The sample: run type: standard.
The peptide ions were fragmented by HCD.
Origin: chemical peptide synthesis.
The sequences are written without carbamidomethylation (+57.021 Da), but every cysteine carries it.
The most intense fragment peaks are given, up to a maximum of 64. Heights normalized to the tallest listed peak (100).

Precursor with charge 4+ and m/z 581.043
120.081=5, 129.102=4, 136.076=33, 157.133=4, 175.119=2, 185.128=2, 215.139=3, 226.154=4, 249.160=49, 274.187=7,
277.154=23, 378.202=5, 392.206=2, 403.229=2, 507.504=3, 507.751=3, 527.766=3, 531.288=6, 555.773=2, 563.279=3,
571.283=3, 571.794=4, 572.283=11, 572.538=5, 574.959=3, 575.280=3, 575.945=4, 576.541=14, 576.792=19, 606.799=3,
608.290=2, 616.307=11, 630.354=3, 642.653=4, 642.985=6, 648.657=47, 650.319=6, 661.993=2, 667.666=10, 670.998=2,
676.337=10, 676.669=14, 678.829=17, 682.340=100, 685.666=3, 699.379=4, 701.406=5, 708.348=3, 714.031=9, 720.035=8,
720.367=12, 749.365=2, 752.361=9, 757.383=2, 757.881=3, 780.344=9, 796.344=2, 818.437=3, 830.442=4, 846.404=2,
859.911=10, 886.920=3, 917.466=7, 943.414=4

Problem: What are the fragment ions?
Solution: [(175.12, "y_1"), (274.19, "y_2"), (403.23, "y_3"), (531.29, "y_4"), (630.35, "y_5"), (830.44, "y_7"), (917.47, "y_8"), (527.77, "y_9++"), (571.28, "y_10++"), (606.80, "y_11++"), (650.32, "y_12++"), (678.83, "y_13++"), (752.36, "y_14++"), (859.91, "y_16++"), (616.31, "y_17+++"), (648.66, "y_18+++"), (682.34, "y_19+++"), (720.04, "y_20+++"), (277.15, "b_2"), (378.20, "b_3"), (818.44, "b_7"), (846.40, "b_16++"), (249.16, "a_2"), (576.54, "parent-H2O++++"), (576.79, "parent-NH3++++"), (215.14, "internal LT"), (226.15, "internal PK"), (120.08, "Imm-F"), (136.08, "Imm-Y"), (720.37, "y_20+++ isotope")]

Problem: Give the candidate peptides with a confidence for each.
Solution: YLTPKSQFGSASHSEAVQEVR
Est. probability: 0.99

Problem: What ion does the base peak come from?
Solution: The ion y_19+++ accounts for m/z 682.340: the last 19 residues (TPKSQFGSASHSEAVQEVR), charge 3+.

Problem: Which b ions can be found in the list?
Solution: b2, b3, b7 and b16.

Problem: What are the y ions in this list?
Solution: y1, y2, y3, y4, y5, y7, y8, y9, y10, y11, y12, y13, y14, y16, y17, y18, y19 and y20.

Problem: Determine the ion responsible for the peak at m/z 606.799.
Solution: The peak at m/z 606.799 is the ion y_11++, which here means the last 11 residues (ASHSEAVQEVR), charge 2+.